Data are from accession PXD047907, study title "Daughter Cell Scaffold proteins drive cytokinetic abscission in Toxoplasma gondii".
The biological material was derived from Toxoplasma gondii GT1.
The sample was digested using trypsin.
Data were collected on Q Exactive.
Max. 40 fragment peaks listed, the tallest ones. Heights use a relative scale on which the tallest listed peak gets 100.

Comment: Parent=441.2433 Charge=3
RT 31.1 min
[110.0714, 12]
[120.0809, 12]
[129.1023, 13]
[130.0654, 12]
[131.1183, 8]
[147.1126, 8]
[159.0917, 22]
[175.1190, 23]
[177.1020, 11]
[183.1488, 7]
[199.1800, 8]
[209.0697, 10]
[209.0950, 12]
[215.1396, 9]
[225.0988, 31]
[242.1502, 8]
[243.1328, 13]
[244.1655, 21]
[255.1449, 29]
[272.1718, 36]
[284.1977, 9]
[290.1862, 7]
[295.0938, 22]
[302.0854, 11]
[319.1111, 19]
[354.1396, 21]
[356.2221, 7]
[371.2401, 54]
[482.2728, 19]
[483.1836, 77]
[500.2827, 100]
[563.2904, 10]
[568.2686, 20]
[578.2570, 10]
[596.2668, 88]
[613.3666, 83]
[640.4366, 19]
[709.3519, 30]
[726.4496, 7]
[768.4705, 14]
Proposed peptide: SHEEIIIEVPR
Confidence: firm, 99%
Modifications: none | Formula: C58H96N16O19 | Theoretical neutral mass: 1320.7038 Da | Matched intensity: 71% | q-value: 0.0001 | Neutral mass: 1320.708 Da | Order not fixed by the main ion series: S1-H2
Ions assigned: y4 (500.2827), b5 (596.2668), y5 (613.3666), b4 (483.1836), y3 (371.2401), y2 (272.1718), b2 (225.0988), b6 (709.3519), y2-17 (255.1449), y1 (175.1190), b3 (354.1396), a5 (568.2686), y4-18 (482.2728), int(EI) (243.1328), immonium H (110.0714), b5-18 (578.2570), int(EI-28) (215.1396), y6 (726.4496)